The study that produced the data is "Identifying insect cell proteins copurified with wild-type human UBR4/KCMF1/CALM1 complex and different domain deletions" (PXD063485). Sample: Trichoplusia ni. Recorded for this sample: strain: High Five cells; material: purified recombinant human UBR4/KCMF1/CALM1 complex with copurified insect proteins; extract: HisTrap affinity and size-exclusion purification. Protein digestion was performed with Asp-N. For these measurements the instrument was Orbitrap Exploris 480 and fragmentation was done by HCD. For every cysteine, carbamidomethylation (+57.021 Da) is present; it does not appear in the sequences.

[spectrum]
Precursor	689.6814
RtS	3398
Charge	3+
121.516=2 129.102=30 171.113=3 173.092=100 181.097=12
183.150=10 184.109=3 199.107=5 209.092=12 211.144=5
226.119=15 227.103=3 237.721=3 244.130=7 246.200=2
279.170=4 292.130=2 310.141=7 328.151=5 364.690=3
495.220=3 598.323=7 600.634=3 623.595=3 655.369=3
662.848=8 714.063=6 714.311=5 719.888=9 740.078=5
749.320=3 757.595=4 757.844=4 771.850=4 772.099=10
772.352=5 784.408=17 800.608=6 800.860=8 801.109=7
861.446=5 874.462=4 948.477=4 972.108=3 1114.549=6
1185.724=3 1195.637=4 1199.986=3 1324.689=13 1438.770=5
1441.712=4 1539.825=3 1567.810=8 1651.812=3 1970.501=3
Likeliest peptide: DKPISQSLRGNIEEPTEPG (90%)
Modified residues: none | Formula: C87H143N25O33 | Theoretical neutral mass: 2066.0280 Da | Error: -2.7 ppm | Intensity explained: 51% | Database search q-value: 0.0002 | From protein: Protein PRRC2C-like (LOC113493000, A0A7E5VE28) | Precursor neutral mass: 2066.022 Da
Assignments:
173.092: y2
784.408: b14^2
226.119: b2-18
181.097: PT-18 internal
183.150: PI-28 internal
719.888: b13^2
1567.810: b14
244.130: b2
310.141: EPT-18 internal
1438.770: b13
199.107: PT internal
211.144: PI internal
328.151: EPT internal
874.462: b16-18^2
227.103: b2-17
655.369: b12^2
171.113: PT-28 internal